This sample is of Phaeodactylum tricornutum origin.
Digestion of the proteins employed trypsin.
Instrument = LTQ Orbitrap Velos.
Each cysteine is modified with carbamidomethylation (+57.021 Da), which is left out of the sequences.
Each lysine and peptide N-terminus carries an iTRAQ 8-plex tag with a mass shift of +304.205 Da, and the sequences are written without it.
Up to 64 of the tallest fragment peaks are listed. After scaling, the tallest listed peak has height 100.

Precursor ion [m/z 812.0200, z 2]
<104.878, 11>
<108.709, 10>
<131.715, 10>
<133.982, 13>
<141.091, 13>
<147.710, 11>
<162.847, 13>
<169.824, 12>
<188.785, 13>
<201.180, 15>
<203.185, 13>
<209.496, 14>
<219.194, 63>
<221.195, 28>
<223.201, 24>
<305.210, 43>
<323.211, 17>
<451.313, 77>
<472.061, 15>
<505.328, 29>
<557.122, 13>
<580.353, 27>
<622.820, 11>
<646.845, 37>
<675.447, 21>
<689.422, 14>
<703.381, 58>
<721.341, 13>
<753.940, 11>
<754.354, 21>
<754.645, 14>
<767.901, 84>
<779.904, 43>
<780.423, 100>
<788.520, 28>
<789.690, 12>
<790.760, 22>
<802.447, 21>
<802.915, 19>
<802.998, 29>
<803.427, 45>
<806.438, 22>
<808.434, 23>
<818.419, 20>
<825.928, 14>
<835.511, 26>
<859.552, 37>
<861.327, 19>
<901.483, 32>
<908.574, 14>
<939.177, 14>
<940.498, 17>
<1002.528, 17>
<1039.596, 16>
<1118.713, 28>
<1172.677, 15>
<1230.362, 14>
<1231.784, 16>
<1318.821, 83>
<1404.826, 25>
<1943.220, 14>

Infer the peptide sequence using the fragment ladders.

For the precursor at m/z 812.0200 in charge state 2+, the neutral mass is 1622.025 Da.

Stepping through the y ions from the C-terminus, beginning from water plus a proton (19.018):
y1 451.313: +432.295 = K(+304.21)
y2 580.353: +129.040 = E
y? 835.511: +255.158 = tentatively R + V, order unknown
y? 1118.713: +283.202 = an unread stretch
y? 1231.784: +113.071 = L/I
Last y ion to whole peptide (MH+): 391.25 = S with the terminal +304.21

In the b series, reading runs from the N-terminus and begins at a proton (1.007):
b2 505.328: +504.321 = tentatively L/I + S, or T + V, after taking off the terminal +304.21, order unknown
b4 675.447: +170.119 = tentatively A + V, or G + L/I, order unknown
b5 788.520: +113.073 = L/I
b6 859.552: +71.032 = A

From b 859.552, y 580.353 and the neutral mass: 184.13 = tentatively A + L/I, order unknown

What the steps support is SL[170.119]LA[184.13]EK; they leave the rest open. Each L may be isoleucine.

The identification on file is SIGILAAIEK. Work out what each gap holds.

Gap 170.119 -> GI (170.106)
Gap 184.13 -> AI (184.121)
Whole peptide: calculated 1622.023 Da, measured 1622.025.

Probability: 99%
Assigned peaks: 305.210 (whole tag), 451.313 (y1), 505.328 (b2), 580.353 (y2), 675.447 (b4), 788.520 (b5), 802.998 (p-H2O 2+), 835.511 (y5), 859.552 (b6), 1118.713 (y8), 1231.784 (y9)